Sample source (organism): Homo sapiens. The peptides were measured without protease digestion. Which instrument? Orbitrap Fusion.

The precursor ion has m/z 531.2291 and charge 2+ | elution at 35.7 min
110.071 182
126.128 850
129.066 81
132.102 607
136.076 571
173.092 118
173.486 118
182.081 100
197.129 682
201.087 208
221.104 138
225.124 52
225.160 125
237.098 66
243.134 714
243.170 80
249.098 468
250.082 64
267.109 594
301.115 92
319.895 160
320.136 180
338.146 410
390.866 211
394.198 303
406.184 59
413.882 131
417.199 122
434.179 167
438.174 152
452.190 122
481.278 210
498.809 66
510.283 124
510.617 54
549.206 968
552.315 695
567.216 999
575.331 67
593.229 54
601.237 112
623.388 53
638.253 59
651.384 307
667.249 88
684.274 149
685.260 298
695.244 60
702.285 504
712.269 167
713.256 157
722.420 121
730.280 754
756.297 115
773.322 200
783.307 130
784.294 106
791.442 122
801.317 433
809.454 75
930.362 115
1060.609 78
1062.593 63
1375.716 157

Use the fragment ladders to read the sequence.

The neutral mass calculated from the precursor m/z 531.2291 and charge 2+ is 1060.444 Da.

b series, N-terminal end first, starting from the mass of a proton (1.007):
b2 267.109: +266.102 = a gap that may be E + H (this step gives no order)
b3 338.146: +71.037 = A
b4 452.190: +114.044 = N
b5 567.216: +115.026 = D
b6 730.280: +163.064 = Y
b7 801.317: +71.037 = A
b8 930.362: +129.045 = E
Remainder from the last b ion to MH+ minus water: 113.08 = L/I

What the steps support is {266.102}ANDYAEL; they leave the rest open. L is written for L/I.

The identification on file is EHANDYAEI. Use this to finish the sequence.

EH accounts for the 266.102 gap (calc. 266.102).
Calculated mass 1060.446 Da; observed 1060.444 Da.

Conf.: very strong, 99%
Interpreted peaks:
* 132.102 = y1
* 267.109 = b2
* 338.146 = b3
* 452.190 = b4
* 567.216 = b5
* 730.280 = b6
* 801.317 = b7
* 930.362 = b8
* 243.134 = y2-18
* 249.098 = b2-18
* 320.136 = b3-18
* 434.179 = b4-18
* 549.206 = b5-18
* 712.269 = b6-18
* 713.256 = b6-17
* 783.307 = b7-18
* 784.294 = b7-17
* 702.285 = a6
* 773.322 = a7
* 173.092 = internal AE-28
* 201.087 = internal AE
* 301.115 = internal AND
* 438.174 = internal HAND
* 110.071 = imm H
* 136.076 = imm Y